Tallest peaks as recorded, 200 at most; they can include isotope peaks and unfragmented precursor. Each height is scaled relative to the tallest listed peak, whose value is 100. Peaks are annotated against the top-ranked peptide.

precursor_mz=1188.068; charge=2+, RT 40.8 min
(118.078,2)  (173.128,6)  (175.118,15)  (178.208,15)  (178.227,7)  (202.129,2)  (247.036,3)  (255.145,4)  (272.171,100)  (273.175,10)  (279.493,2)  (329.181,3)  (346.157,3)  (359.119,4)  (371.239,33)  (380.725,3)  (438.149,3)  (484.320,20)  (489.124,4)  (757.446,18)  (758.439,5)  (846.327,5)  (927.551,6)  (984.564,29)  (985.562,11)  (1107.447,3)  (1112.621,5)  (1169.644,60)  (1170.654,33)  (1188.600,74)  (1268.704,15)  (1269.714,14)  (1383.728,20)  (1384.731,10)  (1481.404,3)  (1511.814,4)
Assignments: y1 at 175.12; y2 at 272.17; y3 at 371.24; y4 at 484.32; y6 at 757.45; y8 at 927.55; y9 at 984.56; y10 at 1112.62; y11 at 1169.64; y12 at 1268.70; y13 at 1383.73; y14 at 1511.81; b3 at 329.18; y2-NH3 at 255.15; b8-H2O at 846.33; a2 at 173.13; internal QDD at 359.12; y2 M+1 at 273.18; y6 M+1 at 758.44; y9 M+1 at 985.56; y11 M+1 at 1170.65; y12 M+1 at 1269.71; y13 M+1 at 1384.73
Proposed sequence: TVQDDM(+15.99)GTQDVGQGGIC(+57.02)ILVPR (0.99)
Modified residues: oxidation on M6 and carbamidomethylation on C17 | Theoretical neutral mass: 2374.1257 Da | Cleavages seen: 13 of 21 | Observed mass: 2374.121 Da

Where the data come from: Data were collected with HCD fragmentation on Orbitrap Fusion ETD. Origin: chemical peptide synthesis.